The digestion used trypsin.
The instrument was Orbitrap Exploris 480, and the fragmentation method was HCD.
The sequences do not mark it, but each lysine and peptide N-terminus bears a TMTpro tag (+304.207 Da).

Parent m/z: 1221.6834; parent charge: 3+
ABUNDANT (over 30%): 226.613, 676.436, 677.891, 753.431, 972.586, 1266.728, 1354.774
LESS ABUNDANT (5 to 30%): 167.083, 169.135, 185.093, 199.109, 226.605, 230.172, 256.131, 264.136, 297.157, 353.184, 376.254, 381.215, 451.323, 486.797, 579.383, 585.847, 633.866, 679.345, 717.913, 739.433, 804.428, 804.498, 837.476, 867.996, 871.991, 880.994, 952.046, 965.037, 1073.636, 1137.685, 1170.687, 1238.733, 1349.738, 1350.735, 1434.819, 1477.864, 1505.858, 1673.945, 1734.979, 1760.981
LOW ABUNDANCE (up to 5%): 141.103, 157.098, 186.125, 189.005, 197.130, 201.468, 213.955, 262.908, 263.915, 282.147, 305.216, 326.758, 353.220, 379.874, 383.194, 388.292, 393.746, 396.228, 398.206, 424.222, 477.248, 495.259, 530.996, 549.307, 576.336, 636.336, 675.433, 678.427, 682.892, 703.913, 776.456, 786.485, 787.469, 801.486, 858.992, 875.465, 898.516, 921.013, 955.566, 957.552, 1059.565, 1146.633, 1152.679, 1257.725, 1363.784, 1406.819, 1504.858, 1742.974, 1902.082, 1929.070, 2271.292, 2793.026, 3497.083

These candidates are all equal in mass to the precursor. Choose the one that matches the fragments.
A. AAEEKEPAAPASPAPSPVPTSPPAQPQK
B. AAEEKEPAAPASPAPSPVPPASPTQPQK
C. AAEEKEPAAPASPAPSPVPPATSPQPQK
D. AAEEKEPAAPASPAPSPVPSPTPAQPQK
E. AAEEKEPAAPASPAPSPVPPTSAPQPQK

AAEEKEPAAPASPAPSPVPSPTPAQPQK, listed as D. Match counts for b and y ions: 28 for A, 26 for B, 26 for C, 31 for D and 28 for E.

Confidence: near certain
Ions assigned: 157.098 = int(SP-28); 167.083 = int(SP-18); 169.135 = int(PV-28); 185.093 = int(SP); 197.130 = int(PV); 199.109 = int(PT); 256.131 = int(PAS); 264.136 = int(PSP-18); 282.147 = int(PSP); 297.157 = int(PAQ); 305.216 = intact tag; 353.184 = int(PASP); 376.254 = b1; 381.215 = int(PSPV); 383.194 = int(PSPT); 398.206 = int(TPAQ); 424.222 = int(PASPA); 451.323 = y1; 486.797 = y6^2; 495.259 = int(PTPAQ); 549.307 = int(PAPSPV); 576.336 = b3; 579.383 = y2; 585.847 = y8^2; 633.866 = b6^2; 676.436 = y3; 677.891 = y10^2; 717.913 = b8^2; 753.431 = b9^2; 786.485 = y4-18; 787.469 = y4-17; 804.498 = y4; 837.476 = b11^2; 858.992 = y14-18^2; 867.996 = y14^2; 871.991 = b12-18^2; 880.994 = b12^2; 921.013 = b13-17^2; 952.046 = y16^2; 955.566 = y6-17; 965.037 = b14^2; 972.586 = y6; 1073.636 = y7; 1137.685 = b5; 1146.633 = b18-17^2; 1152.679 = y8-18; 1170.687 = y8; 1238.733 = a6; 1257.725 = y9; 1266.728 = b6; 1354.774 = y10; 1363.784 = b7; 1406.819 = a8; 1434.819 = b8; 1477.864 = a9; 1505.858 = b9; 1673.945 = b11; 1734.979 = y14; 1742.974 = b12-18; 1760.981 = b12; 1929.070 = b14